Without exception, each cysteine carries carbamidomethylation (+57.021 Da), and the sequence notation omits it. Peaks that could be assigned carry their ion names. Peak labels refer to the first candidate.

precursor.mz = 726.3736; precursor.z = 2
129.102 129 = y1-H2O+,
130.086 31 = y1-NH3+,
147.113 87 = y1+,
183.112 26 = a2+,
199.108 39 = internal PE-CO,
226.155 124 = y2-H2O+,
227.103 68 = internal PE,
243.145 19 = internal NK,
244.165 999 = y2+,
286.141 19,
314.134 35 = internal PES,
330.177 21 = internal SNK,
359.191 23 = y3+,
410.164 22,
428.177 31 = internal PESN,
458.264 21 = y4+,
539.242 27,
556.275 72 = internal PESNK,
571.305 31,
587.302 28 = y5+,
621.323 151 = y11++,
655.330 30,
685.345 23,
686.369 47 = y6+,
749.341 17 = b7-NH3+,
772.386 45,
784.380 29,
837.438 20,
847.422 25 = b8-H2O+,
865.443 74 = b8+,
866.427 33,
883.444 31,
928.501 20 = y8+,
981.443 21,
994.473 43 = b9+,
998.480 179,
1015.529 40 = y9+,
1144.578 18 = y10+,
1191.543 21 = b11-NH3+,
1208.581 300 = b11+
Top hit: (-17.03)-QVPESNKVEVDPK
Confidence: 99%
Other candidates: none
Monoisotopic mass: 1450.7304 Da; Intensity explained: 83%; Bonds covered: 10 of 12; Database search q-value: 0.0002; Taxon: Anaerostipes caccae; Residues the ladder does not order: Q1-V2, N6-K7

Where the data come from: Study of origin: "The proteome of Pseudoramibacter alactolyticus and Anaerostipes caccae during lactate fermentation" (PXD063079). The study's record names Anaerostipes caccae and Pseudoramibacter alactolyticus. Experimental condition: material: cells; time: mid-exponential phase. The digest was prepared with trypsin. MS2 spectra: HCD, acquired on Q Exactive.